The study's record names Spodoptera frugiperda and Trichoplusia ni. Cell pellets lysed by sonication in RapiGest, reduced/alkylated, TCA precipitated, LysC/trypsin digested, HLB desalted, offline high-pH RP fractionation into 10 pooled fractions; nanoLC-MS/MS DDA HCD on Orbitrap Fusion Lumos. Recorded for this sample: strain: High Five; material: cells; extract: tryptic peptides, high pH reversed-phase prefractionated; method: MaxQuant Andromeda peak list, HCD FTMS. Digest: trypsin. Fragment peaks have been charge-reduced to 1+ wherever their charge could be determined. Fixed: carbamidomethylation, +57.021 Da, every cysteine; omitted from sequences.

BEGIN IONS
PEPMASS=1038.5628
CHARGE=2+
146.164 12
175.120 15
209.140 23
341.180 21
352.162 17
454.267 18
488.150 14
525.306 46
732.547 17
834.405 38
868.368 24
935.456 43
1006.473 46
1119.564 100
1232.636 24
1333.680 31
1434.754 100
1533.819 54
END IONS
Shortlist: {"SVATLAVTTLLATGAESSIDR": "90%"}
Modified residues: none | Precursor mass error: +0.0 ppm | Matched intensity: 84% | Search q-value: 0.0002 | Neutral mass: 2075.111 Da | Order not fixed by the main ion series: S1-A6, G14-D20
Annotated peaks: y11 = 1119.564, y14 = 1434.754, y15 = 1533.819, b6-H2O = 525.306, y10 = 1006.473, y9 = 935.456, y8 = 834.405, y13 = 1333.680, y12 = 1232.636, b4-H2O = 341.180, b5-H2O = 454.267, y1 = 175.120